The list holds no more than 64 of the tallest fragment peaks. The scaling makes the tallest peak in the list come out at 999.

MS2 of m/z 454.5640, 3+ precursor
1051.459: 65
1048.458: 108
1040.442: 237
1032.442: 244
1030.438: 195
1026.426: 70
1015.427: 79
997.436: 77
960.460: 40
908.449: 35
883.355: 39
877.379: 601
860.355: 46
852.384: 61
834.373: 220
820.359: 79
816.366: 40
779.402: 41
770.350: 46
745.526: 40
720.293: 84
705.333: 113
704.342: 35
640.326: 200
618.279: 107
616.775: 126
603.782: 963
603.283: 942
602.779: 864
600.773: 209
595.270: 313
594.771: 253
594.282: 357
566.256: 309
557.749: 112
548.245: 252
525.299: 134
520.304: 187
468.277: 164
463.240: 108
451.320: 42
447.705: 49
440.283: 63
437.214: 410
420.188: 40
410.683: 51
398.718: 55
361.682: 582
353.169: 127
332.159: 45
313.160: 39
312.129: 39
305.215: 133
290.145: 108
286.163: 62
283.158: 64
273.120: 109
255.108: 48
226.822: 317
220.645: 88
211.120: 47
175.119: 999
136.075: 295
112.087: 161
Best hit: [TMTpro]-YGDREFDR
Certainty: 99%
Modified residues: a TMTpro tag on the N-terminus; Molecular formula: C53[13C]7H89N15[15N]2O19; Calculated mass: 1360.6696 Da; Observed mass: 1360.670 Da
Assigned peaks: 112.087 is imm. R-17 | 136.075 is imm. Y | 175.119 is y1 | 273.120 is y2-17 | 290.145 is y2 | 305.215 is intact tag | 353.169 is y5-17(2+) | 361.682 is y5(2+) | 398.718 is b4(2+) | 410.683 is y6-17(2+) | 420.188 is y3-17 | 437.214 is y3 | 440.283 is a1 | 447.705 is y7(2+) | 463.240 is b5(2+) | 468.277 is b1 | 525.299 is b2 | 548.245 is y4-18 | 566.256 is y4 | 594.282 is b7(2+) | 640.326 is b3 | 704.342 is y5-18 | 705.333 is y5-17 | 779.402 is b4-17 | 820.359 is y6-17 | 877.379 is y7-17 | 908.449 is b5-17

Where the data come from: Enzymatic digestion was performed using trypsin. These spectra were measured on Orbitrap Fusion Lumos.